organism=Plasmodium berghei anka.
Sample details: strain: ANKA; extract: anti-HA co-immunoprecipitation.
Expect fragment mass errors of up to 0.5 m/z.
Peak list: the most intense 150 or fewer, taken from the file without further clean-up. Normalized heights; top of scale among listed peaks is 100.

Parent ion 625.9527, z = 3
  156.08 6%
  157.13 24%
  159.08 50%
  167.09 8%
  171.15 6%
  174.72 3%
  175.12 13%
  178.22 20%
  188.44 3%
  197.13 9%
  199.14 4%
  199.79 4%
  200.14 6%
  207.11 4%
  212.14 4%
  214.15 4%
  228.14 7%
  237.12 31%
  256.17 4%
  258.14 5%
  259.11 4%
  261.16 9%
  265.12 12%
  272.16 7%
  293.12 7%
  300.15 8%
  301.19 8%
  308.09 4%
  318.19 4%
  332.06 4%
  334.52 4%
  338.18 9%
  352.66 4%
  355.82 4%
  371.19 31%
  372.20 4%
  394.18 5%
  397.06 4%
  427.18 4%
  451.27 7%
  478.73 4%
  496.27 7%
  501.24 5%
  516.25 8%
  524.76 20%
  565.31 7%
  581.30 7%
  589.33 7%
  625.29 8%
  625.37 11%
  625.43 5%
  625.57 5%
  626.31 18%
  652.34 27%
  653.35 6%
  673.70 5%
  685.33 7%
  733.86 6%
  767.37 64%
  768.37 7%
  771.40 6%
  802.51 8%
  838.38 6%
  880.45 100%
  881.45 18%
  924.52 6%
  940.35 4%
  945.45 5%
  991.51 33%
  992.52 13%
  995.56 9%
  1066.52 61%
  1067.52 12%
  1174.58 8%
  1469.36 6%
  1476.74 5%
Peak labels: [(157.13, "y1-H2O"), (175.12, "y1"), (200.14, "a2"), (214.15, "y3²⁺"), (228.14, "b2"), (258.14, "y2-H3PO4"), (338.18, "b3-H2O or y2-H2O"), (427.18, "y3"), (767.37, "b7-H2O"), (880.45, "y16²⁺")]
Putative peptide: NLKQLMGSSSNSSNAT[Phospho]R with an M+1 precursor [less likely]; else NLKQ[Deamidated]LMGSSS[Phospho]NSSNATR [less likely]; else NLKQ[Deamidated]LMGSS[Phospho]SNSSNATR [less likely]; else NLKQ[Deamidated]LMGS[Phospho]SSNSSNATR [less likely]
Measured neutral mass: 1874.836 Da (M+1 peak)